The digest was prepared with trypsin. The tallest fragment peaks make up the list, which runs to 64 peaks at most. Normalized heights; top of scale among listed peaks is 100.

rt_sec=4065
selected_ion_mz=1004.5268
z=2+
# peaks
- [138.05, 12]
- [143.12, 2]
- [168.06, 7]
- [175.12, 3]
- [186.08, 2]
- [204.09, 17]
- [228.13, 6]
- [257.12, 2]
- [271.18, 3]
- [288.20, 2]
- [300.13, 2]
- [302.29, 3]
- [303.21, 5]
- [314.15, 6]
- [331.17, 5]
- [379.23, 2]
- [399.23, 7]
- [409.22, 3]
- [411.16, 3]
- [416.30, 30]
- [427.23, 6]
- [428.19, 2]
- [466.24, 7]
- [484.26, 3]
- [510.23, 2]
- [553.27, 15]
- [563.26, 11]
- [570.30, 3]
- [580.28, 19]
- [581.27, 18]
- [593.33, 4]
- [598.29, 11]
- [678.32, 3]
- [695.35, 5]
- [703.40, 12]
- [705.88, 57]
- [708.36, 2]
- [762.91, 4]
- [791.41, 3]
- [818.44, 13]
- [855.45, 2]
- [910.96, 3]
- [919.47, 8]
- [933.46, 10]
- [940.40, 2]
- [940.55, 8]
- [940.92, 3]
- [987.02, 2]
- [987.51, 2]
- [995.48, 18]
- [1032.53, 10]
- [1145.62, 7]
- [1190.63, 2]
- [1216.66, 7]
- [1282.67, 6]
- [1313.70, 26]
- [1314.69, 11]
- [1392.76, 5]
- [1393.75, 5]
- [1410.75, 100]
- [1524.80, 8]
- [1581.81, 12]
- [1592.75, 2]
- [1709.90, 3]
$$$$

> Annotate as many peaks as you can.
y2	303.21
y3	416.30
y6	703.40
y7	818.44
y8	933.46
y9	1032.53
y10	1145.62
y11	1216.66
y12	1313.70
y13	1410.75
y13^2	705.88
y14	1524.80
y14^2	762.91
y15	1581.81
y15^2	791.41
y17	1709.90
y17^2	855.45
y19^2	919.47
b3	228.13
b6	427.23
b7	484.26
b8	598.29
b9	695.35
b14	1190.63
b18	1592.75
y13-H2O	1392.76
y13-NH3	1393.75
y19-NH3^2	910.96
b6-H2O	409.22
b7-H2O	466.24
b8-H2O	580.28
b8-NH3	581.27
b9-NH3	678.32
a2	143.12
a6	399.23
a8	570.30
internal GAGA	257.12
internal GAGN	300.13
internal PPAL	379.23
internal PPALVD	593.33

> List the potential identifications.
GIGAGAGNPPALVDDTADIRK - 99%

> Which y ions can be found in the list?
y2, y3, y6, y7, y8, y9, y10, y11, y12, y13, y14, y15, y17 and y19.

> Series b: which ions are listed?
b3, b6, b7, b8, b9, b14 and b18.